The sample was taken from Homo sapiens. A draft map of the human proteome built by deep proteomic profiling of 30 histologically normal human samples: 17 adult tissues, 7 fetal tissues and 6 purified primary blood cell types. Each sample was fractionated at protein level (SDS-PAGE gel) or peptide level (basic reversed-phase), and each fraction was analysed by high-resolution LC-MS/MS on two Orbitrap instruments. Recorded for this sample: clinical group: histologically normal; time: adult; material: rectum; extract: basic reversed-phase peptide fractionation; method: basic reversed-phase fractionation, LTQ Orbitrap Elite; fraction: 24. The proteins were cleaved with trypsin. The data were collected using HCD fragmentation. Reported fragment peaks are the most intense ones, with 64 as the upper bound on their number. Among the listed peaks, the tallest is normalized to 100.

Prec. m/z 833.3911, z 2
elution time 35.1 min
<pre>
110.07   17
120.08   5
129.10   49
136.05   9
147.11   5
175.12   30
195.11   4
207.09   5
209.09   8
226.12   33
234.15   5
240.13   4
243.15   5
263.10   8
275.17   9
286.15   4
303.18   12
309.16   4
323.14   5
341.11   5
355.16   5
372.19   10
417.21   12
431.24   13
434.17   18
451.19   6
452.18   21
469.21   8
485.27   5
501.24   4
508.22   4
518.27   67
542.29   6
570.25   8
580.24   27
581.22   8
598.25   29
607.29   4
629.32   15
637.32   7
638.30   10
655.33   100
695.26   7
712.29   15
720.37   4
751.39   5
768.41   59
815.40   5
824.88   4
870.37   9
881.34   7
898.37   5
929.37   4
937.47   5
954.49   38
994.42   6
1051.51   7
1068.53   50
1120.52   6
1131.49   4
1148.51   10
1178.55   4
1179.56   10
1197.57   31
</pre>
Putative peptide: [Gln->pyro-Glu]-QDNKENWLHSQQR
Est. probability: 0.99
Precursor error: +1.3 ppm; Matched intensity: 74%; Cleavages seen: 10 of 12; Order not shown by the fragments: Q1-N3
Identified fragments:
<pre>
110.07   17 imm. H
120.08   5 none
129.10   49 none
136.05   9 none
147.11   5 none
175.12   30 y1
195.11   4 none
207.09   5 none
209.09   8 none
226.12   33 none
234.15   5 none
240.13   4 none
243.15   5 internal-NK
263.10   8 none
275.17   9 none
286.15   4 y2-NH3
303.18   12 y2
309.16   4 none
323.14   5 none
341.11   5 b3
355.16   5 none
372.19   10 internal-NKE
417.21   12 none
431.24   13 y3
434.17   18 none
451.19   6 b4-H2O
452.18   21 b4-NH3
469.21   8 b4
485.27   5 none
501.24   4 y4-NH3
508.22   4 none
518.27   67 y4
542.29   6 none
570.25   8 a5
580.24   27 b5-H2O
581.22   8 b5-NH3
598.25   29 b5
607.29   4 none
629.32   15 none
637.32   7 y5-H2O
638.30   10 y5-NH3
655.33   100 y5
695.26   7 b6-NH3
712.29   15 b6
720.37   4 none
751.39   5 y6-NH3
768.41   59 y6
815.40   5 none
824.88   4 prec-NH3^2+
870.37   9 a7
881.34   7 b7-NH3
898.37   5 b7
929.37   4 none
937.47   5 y7-NH3
954.49   38 y7
994.42   6 b8-NH3
1051.51   7 y8-NH3
1068.53   50 y8
1120.52   6 a9
1131.49   4 b9-NH3
1148.51   10 b9
1178.55   4 none
1179.56   10 y9-H2O
1197.57   31 y9
</pre>